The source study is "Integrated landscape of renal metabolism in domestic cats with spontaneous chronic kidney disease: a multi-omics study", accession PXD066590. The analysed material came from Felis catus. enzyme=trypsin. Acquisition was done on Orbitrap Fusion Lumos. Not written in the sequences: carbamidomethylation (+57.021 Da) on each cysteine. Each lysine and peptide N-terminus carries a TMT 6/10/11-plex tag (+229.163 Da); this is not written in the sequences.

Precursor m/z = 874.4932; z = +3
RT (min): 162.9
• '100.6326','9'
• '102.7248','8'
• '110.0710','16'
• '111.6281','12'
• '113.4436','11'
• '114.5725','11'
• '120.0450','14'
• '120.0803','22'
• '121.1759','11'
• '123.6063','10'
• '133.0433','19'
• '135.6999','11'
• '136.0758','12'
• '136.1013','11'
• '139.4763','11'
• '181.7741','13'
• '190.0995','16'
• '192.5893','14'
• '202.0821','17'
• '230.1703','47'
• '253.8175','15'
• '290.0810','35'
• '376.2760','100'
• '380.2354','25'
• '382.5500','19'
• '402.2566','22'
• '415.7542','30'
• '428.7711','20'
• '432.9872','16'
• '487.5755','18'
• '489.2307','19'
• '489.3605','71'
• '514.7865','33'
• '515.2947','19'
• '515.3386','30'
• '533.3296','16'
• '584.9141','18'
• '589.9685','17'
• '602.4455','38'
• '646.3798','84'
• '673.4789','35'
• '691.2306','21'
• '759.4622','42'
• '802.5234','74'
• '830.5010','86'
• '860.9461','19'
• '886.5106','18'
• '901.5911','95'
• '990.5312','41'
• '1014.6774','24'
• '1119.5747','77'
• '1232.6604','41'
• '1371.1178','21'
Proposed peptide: TALMLACEISSSNIVEALIK
Conf.: secure, 99%
Modified residues: only the fixed ones
Chemical formula: C109[13C]8H203N25[15N]2O35S2
Calculated mass: 2620.4585 Da
Precursor mass error: -0.3 ppm
Matched intensity: 64%
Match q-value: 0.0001
From protein: Retinoic acid induced 14 (RAI14, A0ABI7Y6W0)
Protein positions: 193-212
Measured neutral mass: 2620.458 Da
Stretches of unproven order: T1-A2, S10-N13
Fragment assignments:
• '100.6326','9' = none
• '102.7248','8' = none
• '110.0710','16' = none
• '111.6281','12' = none
• '113.4436','11' = none
• '114.5725','11' = none
• '120.0450','14' = none
• '120.0803','22' = none
• '121.1759','11' = none
• '123.6063','10' = none
• '133.0433','19' = imm C(cam)
• '135.6999','11' = none
• '136.0758','12' = none
• '136.1013','11' = none
• '139.4763','11' = none
• '181.7741','13' = none
• '190.0995','16' = none
• '192.5893','14' = none
• '202.0821','17' = int. SN
• '230.1703','47' = cleaved tag
• '253.8175','15' = none
• '290.0810','35' = int. CE
• '376.2760','100' = y1
• '380.2354','25' = none
• '382.5500','19' = none
• '402.2566','22' = b2
• '415.7542','30' = none
• '428.7711','20' = none
• '432.9872','16' = none
• '487.5755','18' = none
• '489.2307','19' = none
• '489.3605','71' = y2
• '514.7865','33' = none
• '515.2947','19' = none
• '515.3386','30' = b3
• '533.3296','16' = none
• '584.9141','18' = none
• '589.9685','17' = none
• '602.4455','38' = y3
• '646.3798','84' = b4
• '673.4789','35' = y4
• '691.2306','21' = none
• '759.4622','42' = b5
• '802.5234','74' = y5
• '830.5010','86' = b6
• '860.9461','19' = none
• '886.5106','18' = none
• '901.5911','95' = y6
• '990.5312','41' = b7
• '1014.6774','24' = y7
• '1119.5747','77' = b8
• '1232.6604','41' = b9
• '1371.1178','21' = none